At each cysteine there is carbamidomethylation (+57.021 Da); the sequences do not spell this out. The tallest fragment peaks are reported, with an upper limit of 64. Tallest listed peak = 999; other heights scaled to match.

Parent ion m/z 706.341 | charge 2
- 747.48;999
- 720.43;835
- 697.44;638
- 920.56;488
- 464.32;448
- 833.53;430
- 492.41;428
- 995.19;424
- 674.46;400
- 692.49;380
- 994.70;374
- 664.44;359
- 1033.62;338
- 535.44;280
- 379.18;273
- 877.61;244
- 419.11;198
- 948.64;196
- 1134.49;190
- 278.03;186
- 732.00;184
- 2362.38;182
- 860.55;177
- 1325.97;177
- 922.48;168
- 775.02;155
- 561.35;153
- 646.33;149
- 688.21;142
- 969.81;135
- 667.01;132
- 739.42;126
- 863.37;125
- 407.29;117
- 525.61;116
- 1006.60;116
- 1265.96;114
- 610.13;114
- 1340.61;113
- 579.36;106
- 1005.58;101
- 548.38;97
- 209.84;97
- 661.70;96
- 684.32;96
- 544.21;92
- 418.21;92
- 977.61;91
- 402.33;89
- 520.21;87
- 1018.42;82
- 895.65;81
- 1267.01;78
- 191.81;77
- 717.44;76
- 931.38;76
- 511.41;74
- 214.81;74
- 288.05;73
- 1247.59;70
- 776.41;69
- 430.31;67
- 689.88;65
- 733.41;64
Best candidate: ACFISIGQAGEMK [confident]
Modified residues: only the fixed ones
Chemical formula: C60H98N16O19S2
Theoretical neutral mass: 1410.6636 Da
Bond coverage: 9 of 12
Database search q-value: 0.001
Peak assignments:
  720.43 y7
  697.44 prec-H2O(2+)
  920.56 y9
  464.32 y4
  833.53 y8
  492.41 b4
  674.46 b6-H2O
  692.49 b6
  1033.62 y10
  535.44 y5
  379.18 b3
  877.61 b8
  948.64 b9
  1134.49 b11
  278.03 y2
  860.55 b8-NH3
  561.35 b5-H2O
  646.33 y6-NH3
  407.29 y3
  1340.61 y12
  579.36 b5
  1005.58 b10
  977.61 a10
  931.38 b9-NH3
  1247.59 b12-H2O

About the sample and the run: Material from Desulfonema limicola str. Jadebusen was analysed. The peptides come from proteins digested with trypsin. Run on Bruker Daltonics amaZon series. Expect fragment mass errors of up to 0.5 m/z.